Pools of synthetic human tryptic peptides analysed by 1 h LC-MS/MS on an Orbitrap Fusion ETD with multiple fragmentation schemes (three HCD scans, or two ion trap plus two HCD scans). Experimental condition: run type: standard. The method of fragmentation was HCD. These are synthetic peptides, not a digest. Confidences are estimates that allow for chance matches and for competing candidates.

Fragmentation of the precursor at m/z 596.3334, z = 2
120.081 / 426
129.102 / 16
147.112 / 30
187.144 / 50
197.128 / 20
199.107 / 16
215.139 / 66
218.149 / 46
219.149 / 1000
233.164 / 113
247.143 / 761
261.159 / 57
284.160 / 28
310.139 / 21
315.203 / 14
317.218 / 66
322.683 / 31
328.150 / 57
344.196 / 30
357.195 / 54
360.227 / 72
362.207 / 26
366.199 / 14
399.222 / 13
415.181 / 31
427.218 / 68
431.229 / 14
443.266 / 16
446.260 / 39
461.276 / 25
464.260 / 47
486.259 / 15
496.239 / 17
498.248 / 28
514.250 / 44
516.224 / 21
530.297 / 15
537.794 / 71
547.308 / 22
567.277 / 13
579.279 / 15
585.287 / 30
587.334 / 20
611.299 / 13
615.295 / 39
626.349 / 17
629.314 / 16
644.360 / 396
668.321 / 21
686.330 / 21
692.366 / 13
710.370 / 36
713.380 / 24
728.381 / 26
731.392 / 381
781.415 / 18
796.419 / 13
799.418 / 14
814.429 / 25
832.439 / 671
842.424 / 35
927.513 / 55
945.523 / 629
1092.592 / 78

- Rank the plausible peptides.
  VFLTSPTEVAK
Match probability: 0.99

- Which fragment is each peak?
  147.112 (y1); 218.149 (y2); 317.218 (y3); 446.260 (y4); 547.308 (y5); 644.360 (y6); 322.683 (y6++); 731.392 (y7); 366.199 (y7++); 832.439 (y8); 945.523 (y9); 1092.592 (y10); 247.143 (b2); 360.227 (b3); 461.276 (b4); 129.102 (y1-H2O); 626.349 (y6-H2O); 713.380 (y7-H2O); 357.195 (y7-H2O++); 814.429 (y8-H2O); 927.513 (y9-H2O); 464.260 (y9-H2O++); 537.794 (y10-H2O++); 443.266 (b4-H2O); 530.297 (b5-H2O); 219.149 (a2); 587.334 (p-H2O++); 187.144 (int(LT-CO)); 197.128 (int(LT-H2O)); 199.107 (int(PT)); 215.139 (int(LT)); 233.164 (int(FL-CO)); 261.159 (int(FL)); 310.139 (int(PTE-H2O)); 328.150 (int(PTE)); 344.196 (int(FLT-H2O)); 362.207 (int(FLT)); 399.222 (int(LTSP)); 415.181 (int(SPTE)); 427.218 (int(PTEV)); 120.081 (imm F)

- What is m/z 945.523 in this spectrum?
  m/z 945.523, ion y9, the last 9 residues (LTSPTEVAK), charge 1+.